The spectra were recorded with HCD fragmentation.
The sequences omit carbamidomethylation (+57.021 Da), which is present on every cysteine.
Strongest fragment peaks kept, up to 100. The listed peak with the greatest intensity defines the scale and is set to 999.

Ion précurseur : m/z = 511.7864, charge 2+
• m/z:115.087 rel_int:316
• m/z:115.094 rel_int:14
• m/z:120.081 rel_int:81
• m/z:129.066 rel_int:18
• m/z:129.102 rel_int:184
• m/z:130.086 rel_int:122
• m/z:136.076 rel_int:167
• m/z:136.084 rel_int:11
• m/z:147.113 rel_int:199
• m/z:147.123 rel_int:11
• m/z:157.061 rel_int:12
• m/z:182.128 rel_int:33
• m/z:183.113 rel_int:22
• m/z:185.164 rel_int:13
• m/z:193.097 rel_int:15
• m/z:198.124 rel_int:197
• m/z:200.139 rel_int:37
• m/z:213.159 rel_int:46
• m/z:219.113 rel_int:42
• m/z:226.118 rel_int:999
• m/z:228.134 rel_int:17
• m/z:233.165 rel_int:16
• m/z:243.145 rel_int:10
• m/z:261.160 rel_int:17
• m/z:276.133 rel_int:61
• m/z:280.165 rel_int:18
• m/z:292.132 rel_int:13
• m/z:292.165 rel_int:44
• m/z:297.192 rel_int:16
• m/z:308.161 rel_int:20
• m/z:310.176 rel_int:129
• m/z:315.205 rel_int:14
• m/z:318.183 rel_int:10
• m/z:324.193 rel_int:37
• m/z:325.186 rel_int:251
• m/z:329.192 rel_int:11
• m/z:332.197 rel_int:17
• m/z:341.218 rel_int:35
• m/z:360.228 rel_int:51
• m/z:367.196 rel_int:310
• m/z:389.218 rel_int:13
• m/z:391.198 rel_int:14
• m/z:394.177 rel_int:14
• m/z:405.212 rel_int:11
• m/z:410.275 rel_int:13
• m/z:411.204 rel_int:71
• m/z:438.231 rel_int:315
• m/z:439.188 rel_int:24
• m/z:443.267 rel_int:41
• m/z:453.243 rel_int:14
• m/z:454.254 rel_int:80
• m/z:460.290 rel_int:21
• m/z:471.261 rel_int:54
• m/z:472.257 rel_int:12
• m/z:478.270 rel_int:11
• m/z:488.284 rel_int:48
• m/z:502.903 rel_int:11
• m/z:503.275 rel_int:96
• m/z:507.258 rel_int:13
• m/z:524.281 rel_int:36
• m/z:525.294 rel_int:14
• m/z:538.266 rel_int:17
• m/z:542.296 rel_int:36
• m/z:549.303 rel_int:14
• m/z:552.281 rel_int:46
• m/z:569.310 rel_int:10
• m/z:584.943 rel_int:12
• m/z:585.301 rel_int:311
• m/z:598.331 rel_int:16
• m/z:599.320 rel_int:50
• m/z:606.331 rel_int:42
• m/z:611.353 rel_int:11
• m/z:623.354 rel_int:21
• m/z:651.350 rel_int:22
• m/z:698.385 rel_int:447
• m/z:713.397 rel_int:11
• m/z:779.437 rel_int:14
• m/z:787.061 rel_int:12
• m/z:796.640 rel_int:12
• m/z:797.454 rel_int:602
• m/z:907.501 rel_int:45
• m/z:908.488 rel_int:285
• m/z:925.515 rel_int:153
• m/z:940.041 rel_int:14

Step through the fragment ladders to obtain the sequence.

The precursor ion (m/z 511.7864, charge 2+) has a neutral mass of 1021.558 Da.

y ladder, read from the C-terminal end, beginning with water plus a proton (19.018):
y1 147.113: +128.095 = K
y2 310.176: +163.063 = Y
y3 367.196: +57.020 = G
y4 438.231: +71.035 = A
y5 585.301: +147.070 = F
y6 698.385: +113.084 = L/I
y7 797.454: +99.069 = V
y8 925.515: +128.061 = Q
How far from the last y ion to MH+? 97.05 = P

b-ion ladder, read starting at the N-terminus, from a single proton (1.007):
b2 226.118: +225.111 = tentatively P + Q, order unknown
b3 325.186: +99.068 = V
b ion 713.397: +388.211 = a gap of unknown composition
Subtract the last b ion from the whole peptide (MH+, less water): 291.16 = tentatively K + Y, order unknown

The match is the peptide PQVLFAGYK. Its calculated mass is 1021.560 Da. Note that the steps do not separate L from I.

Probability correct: 0.99
Peak labels:
147.113 → y_1
310.176 → y_2
367.196 → y_3
438.231 → y_4
585.301 → y_5
698.385 → y_6
797.454 → y_7
925.515 → y_8
226.118 → b_2
325.186 → b_3
713.397 → b_7
129.102 → y_1-H2O
130.086 → y_1-NH3
292.165 → y_2-H2O
908.488 → y_8-NH3
308.161 → b_3-NH3
198.124 → a_2
297.192 → a_3
503.275 → precursor-NH3^2
129.066 → int AG
185.164 → int VL-CO
200.139 → int QV-CO
213.159 → int VL
219.113 → int FA
228.134 → int QV
233.165 → int LF-CO
261.160 → int LF
276.133 → int FAG
332.197 → int LFA
341.218 → int QVL
360.228 → int VLF
389.218 → int LFAG
488.284 → int QVLF
120.081 → imm F
136.076 → imm Y